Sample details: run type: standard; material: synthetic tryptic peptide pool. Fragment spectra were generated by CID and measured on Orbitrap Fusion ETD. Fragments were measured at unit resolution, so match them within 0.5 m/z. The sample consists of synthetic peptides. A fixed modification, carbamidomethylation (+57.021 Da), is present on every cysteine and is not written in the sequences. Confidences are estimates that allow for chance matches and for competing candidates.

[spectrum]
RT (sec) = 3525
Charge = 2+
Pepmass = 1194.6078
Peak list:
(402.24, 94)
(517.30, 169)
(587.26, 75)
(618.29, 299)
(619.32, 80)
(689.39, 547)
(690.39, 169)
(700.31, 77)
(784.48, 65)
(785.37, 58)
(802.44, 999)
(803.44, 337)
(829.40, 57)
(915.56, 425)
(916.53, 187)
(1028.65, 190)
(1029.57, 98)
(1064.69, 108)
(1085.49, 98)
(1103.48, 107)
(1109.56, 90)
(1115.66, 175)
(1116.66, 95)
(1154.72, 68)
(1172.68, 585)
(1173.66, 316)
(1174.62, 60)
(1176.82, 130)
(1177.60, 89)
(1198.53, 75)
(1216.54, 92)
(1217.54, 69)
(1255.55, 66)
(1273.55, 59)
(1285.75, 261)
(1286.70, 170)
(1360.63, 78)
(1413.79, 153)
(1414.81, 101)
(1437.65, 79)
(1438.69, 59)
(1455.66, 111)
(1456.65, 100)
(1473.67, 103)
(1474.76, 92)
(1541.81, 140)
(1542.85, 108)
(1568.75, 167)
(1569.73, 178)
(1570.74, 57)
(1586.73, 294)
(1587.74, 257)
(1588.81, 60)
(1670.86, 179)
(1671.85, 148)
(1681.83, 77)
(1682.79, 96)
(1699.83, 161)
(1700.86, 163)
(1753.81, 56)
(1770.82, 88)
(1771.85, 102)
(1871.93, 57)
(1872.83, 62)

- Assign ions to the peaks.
  402.24 -> y3; 517.30 -> y4; 587.26 -> b5-H2O; 618.29 -> y5; 619.32 -> y5+i; 689.39 -> y6; 690.39 -> y6+i; 700.31 -> b6-H2O; 784.48 -> y7-H2O; 802.44 -> y7; 803.44 -> y7+i; 829.40 -> b7-H2O; 915.56 -> y8; 916.53 -> y8+i; 1028.65 -> y9; 1029.57 -> y9+i; 1064.69 -> y19^2; 1085.49 -> b9-H2O; 1103.48 -> b9; 1115.66 -> y10; 1116.66 -> y10+i; 1154.72 -> y11-H2O; 1172.68 -> y11; 1173.66 -> y11+i; 1198.53 -> b10-H2O; 1216.54 -> b10; 1217.54 -> b10+i; 1255.55 -> b11-H2O; 1273.55 -> b11; 1285.75 -> y12; 1286.70 -> y12+i; 1360.63 -> b12; 1413.79 -> y13; 1414.81 -> y13+i; 1455.66 -> b13-H2O; 1473.67 -> b13; 1474.76 -> b13+i; 1541.81 -> y14; 1542.85 -> y14+i; 1568.75 -> b14-H2O; 1569.73 -> b14-NH3; 1570.74 -> b14-NH3+i; 1586.73 -> b14; 1587.74 -> b14+i; 1670.86 -> y15; 1671.85 -> y15+i; 1681.83 -> b15-H2O; 1682.79 -> b15-NH3; 1699.83 -> b15; 1700.86 -> b15+i; 1753.81 -> b16-NH3; 1770.82 -> b16; 1771.85 -> b16+i; 1871.93 -> b17; 1872.83 -> b17+i

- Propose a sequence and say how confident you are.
    EMTQDIEQQLGSLILATDINR, 0.99

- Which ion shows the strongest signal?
  m/z 802.44 is labelled y7, which refers to the last 7 residues (LATDINR), charge 1+.

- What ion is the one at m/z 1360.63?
  The m/z 1360.63 peak is b12, meaning the first 12 residues (EMTQDIEQQLGS), charge 1+.

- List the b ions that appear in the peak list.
  b9, b10, b11, b12, b13, b14, b15, b16 and b17.